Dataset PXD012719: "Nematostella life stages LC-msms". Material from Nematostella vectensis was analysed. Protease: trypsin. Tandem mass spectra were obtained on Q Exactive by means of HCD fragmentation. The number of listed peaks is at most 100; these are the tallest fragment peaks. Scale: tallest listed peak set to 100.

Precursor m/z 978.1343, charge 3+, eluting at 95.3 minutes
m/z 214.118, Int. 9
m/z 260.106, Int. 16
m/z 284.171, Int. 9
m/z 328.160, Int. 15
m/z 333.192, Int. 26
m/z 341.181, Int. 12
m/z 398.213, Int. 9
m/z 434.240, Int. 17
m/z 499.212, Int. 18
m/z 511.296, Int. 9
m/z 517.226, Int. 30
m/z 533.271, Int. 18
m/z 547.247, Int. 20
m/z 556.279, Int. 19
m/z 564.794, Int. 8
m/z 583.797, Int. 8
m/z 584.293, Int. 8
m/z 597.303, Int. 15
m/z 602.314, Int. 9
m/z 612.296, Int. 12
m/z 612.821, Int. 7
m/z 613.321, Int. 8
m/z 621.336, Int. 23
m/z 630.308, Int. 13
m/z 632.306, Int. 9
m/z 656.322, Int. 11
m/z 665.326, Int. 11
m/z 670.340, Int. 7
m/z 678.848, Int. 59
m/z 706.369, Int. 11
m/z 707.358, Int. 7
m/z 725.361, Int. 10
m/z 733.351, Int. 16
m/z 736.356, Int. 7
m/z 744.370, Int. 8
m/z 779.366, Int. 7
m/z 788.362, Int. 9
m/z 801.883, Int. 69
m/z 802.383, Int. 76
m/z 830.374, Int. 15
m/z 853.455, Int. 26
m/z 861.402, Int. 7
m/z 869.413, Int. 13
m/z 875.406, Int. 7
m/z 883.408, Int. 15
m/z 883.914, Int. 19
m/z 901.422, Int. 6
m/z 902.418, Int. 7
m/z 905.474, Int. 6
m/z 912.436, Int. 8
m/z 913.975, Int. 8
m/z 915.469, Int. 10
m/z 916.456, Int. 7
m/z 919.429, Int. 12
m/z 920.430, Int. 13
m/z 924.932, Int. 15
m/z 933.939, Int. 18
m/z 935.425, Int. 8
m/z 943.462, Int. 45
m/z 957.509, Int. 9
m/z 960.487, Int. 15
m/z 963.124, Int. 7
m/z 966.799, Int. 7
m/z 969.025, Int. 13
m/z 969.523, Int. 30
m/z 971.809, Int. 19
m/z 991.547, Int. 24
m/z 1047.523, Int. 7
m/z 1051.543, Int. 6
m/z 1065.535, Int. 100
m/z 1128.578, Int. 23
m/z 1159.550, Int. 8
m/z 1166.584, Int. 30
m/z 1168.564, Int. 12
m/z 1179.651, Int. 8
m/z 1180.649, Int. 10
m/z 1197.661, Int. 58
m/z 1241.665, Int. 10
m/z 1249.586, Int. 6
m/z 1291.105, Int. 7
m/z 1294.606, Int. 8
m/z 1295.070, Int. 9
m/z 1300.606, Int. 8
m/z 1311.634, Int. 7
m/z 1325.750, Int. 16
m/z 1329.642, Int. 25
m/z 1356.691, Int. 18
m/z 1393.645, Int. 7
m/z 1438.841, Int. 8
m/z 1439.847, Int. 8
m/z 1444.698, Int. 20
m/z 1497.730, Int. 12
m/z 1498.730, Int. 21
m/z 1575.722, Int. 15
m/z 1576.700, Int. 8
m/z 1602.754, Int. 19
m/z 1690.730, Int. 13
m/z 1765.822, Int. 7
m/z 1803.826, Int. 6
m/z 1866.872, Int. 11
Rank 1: MQMRPWLK[Carboxymethyl]IDMDYTPDKQYTWK (confidence 75%)
Observed mass: 2931.381 Da
Fragment matches: 260.106 b2, 333.192 y2, 341.181 int PDK, 434.240 y3, 533.271 y8(2+), 547.247 b4, 556.279 b8-H2O(2+), 583.797 y9(2+), 597.303 y4, 612.821 b9-H2O(2+), 613.321 b9-NH3(2+), 632.306 int PDKQY, 656.322 y10-H2O(2+), 665.326 y10(2+), 670.340 b10-H2O(2+), 707.358 y5-H2O, 725.361 y5, 733.351 int PDKQYT, 736.356 b11-NH3(2+), 779.366 y12-H2O(2+), 788.362 y12(2+), 802.383 b12(2+), 830.374 b6, 853.455 y6, 883.914 b13(2+), 902.418 y14(2+), 915.469 a7, 943.462 b7, 1047.523 y8-H2O, 1065.535 y8, 1159.550 b18-H2O(2+), 1166.584 y9, 1300.606 b20(2+), 1311.634 y10-H2O, 1329.642 y10, 1393.645 b21(2+), 1575.722 y12, 1690.730 y13, 1803.826 y14